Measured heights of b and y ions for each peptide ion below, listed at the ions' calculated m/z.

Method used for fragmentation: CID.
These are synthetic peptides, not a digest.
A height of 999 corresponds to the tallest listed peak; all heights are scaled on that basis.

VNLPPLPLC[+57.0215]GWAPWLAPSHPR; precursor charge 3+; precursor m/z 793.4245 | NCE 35
272.172 2 y2
297.161 1 y5++
327.203 47 b3
332.680 1 y6++
389.222 3 y7++
409.231 2 y3
424.255 7 b4
482.262 1 y8++
496.263 1 y4
521.308 1 b5
530.788 19 y9++
566.307 17 y10++
593.315 18 y5
634.392 21 b6
659.346 1 y11++
664.353 11 y6
687.857 3 y12++
731.445 4 b7
777.437 3 y7
844.529 2 b8
872.941 85 y15++
929.483 2 y16++
963.516 1 y8
978.009 164 y17++
1004.560 1 b9
1026.535 999 y18++
1060.569 7 y9
1061.581 3 b10
1083.078 89 y19++
1102.577 1 b20++
1131.606 7 y10
1247.661 1 b11
1317.685 1 y11
1318.698 1 b12
1601.830 1 b14
1714.914 1 b15
1785.951 1 b16

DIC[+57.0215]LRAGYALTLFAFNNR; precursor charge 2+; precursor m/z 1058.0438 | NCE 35
389.149 16 b3
403.205 3 y3
502.233 15 b4
510.750 8 b9++
548.301 1 y9++
550.273 9 y4
567.292 29 b10++
617.816 16 b11++
621.310 41 y5
658.334 41 b5
665.351 28 y11++
674.358 21 b12++
693.862 23 y12++
729.371 16 b6
729.380 16 y13++
768.379 58 y6
783.411 20 b14++
786.393 23 b7
807.431 40 y14++
856.945 38 b15++
863.973 53 y15++
881.463 61 y7
913.967 91 b16++
943.988 71 y16++
949.456 74 b8
970.988 80 b17++
982.510 132 y8
1000.530 999 y17++
1020.493 100 b9
1095.595 42 y9
1133.577 43 b10
1166.632 83 y10
1234.625 50 b11
1329.695 46 y11
1347.709 44 b12
1386.716 59 y12
1457.754 112 y13
1494.777 55 b13
1565.814 42 b14
1613.855 2 y14
1712.883 50 b15
1726.939 8 y15
1826.926 28 b16
1940.969 75 b17

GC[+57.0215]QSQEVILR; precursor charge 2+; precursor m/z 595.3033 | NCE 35
175.119 125 y1
218.059 158 b2
288.203 513 y2
346.118 80 b3
379.232 2 y6++
401.287 999 y3
433.150 96 b4
486.777 246 y8++
500.355 267 y4
561.209 169 b5
566.793 55 y9++
629.398 384 y5
690.251 156 b6
757.457 209 y6
789.320 492 b7
844.489 581 y7
902.404 538 b8
972.547 537 y8
1015.488 430 b9

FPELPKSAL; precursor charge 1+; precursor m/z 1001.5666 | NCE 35
290.171 3 y3
374.171 61 b3
418.266 30 y4
487.255 143 b4
515.319 999 y5
584.308 26 b5
628.403 376 y6
712.403 255 b6
757.445 95 y7
799.435 147 b7
854.498 69 y8
870.472 833 b8

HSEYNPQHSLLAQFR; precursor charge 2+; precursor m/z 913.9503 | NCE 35
322.187 15 y2
354.141 84 b3
450.246 22 y3
486.275 55 y8++
497.212 40 b8++
517.204 112 b4
521.283 161 y4
540.728 22 b9++
597.270 37 b10++
598.830 76 y10++
631.247 406 b5
634.367 100 y5
747.451 134 y6
834.483 392 y7
856.358 101 b7
971.542 307 y8
993.417 127 b8
1080.449 20 b9
1099.601 65 y9
1193.533 43 b10
1196.653 999 y10
1306.617 133 b11
1310.696 281 y11
1377.655 21 b12
1473.760 175 y12
1505.713 35 b13
1602.802 100 y13
1689.834 59 y14

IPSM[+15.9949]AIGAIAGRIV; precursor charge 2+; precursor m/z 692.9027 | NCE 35
211.144 14 b2
231.170 17 y2
298.176 22 b3
350.229 3 y7++
387.271 31 y3
435.282 7 y9++
444.293 279 y4
445.212 105 b4
515.330 401 y5
516.249 342 b5
544.318 7 y11++
577.821 416 b12++
587.834 13 y12++
628.414 288 y6
629.333 249 b6
634.363 594 b13++
636.361 837 y13++
699.451 130 y7
756.473 999 y8
757.391 436 b8
869.557 344 y9
870.475 227 b9
940.594 243 y10
941.512 159 b10
998.534 16 b11
1087.629 53 y11
1154.635 39 b12
1174.661 178 y12
1267.719 2 b13
1271.714 22 y13

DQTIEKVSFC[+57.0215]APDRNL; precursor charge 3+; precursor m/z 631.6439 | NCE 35
244.093 60 b2
246.145 14 y2
259.140 15 y4++
307.666 96 y5++
343.185 56 y6++
345.140 38 b3
358.185 18 b6++
402.246 28 y3
423.200 75 y7++
451.235 220 b8++
458.225 55 b4
517.273 288 y4
524.769 61 b9++
587.267 180 b5
604.784 233 b10++
614.326 999 y5
640.303 37 b11++
653.832 58 y11++
685.363 158 y6
688.829 58 b12++
715.362 58 b6
718.354 303 y12++
746.343 39 b13++
774.896 107 y13++
814.430 50 b7
824.393 71 b14++
825.419 629 y14++
845.393 110 y7
881.415 303 b15++
889.449 33 y15++
901.463 89 b8
992.462 51 y8
1048.531 26 b9
1079.494 7 y9
1178.562 6 y10
1208.562 4 b10
1279.599 33 b11
1491.678 1 b13

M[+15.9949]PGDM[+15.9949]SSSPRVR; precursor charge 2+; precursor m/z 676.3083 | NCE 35
245.095 48 b2
274.187 19 y2
302.117 7 b3
417.144 283 b4
430.288 4 y3
468.240 999 y8++
527.341 87 y4
554.264 445 y10++
564.179 11 b5
589.252 41 b11++
602.791 179 y11++
614.373 84 y5
651.211 31 b6
701.405 10 y6
738.243 9 b7
788.437 44 y7
825.275 18 b8
922.328 2 b9
935.473 294 y8
1050.500 10 y9
1078.429 26 b10
1107.521 121 y10
1177.498 81 b11
1204.574 11 y11

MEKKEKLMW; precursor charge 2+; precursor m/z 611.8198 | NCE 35
205.097 150 y1
259.144 13 b4++
261.090 65 b2
289.162 3 y4++
336.138 143 y2
387.713 8 b6++
389.185 38 b3
417.731 28 y6++
444.255 41 b7++
449.222 19 y3
481.778 696 y7++
509.775 999 b8++
517.280 73 b4
546.299 166 y8++
577.317 115 y4
646.323 101 b5
706.359 164 y5
774.418 142 b6
834.454 282 y6
887.502 284 b7
962.549 150 y7
1018.542 222 b8
1091.592 67 y8